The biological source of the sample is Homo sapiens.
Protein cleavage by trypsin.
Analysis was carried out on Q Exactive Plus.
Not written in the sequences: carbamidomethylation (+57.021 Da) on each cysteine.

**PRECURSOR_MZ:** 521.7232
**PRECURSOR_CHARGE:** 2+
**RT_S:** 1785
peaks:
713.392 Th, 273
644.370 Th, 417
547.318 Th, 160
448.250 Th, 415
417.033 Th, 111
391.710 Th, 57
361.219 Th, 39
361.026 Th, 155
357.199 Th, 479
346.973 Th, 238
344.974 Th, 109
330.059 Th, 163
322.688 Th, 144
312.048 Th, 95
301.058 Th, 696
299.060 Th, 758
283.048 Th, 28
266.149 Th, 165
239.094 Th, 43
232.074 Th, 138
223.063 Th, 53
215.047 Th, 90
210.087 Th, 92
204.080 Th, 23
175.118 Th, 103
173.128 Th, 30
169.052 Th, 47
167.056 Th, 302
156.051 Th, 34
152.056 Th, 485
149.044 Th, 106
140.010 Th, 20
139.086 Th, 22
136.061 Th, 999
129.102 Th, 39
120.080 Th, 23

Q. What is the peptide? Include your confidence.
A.
1) ACS[Phospho]PVSSVR (firm, 99%)

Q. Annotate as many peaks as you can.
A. y7-98^2 (357.20), y6 (644.37), y4 (448.25), y7-98 (713.39), y5 (547.32), y6^2 (322.69), b2 (232.07), y1 (175.12), y3 (361.22), a2 (204.08)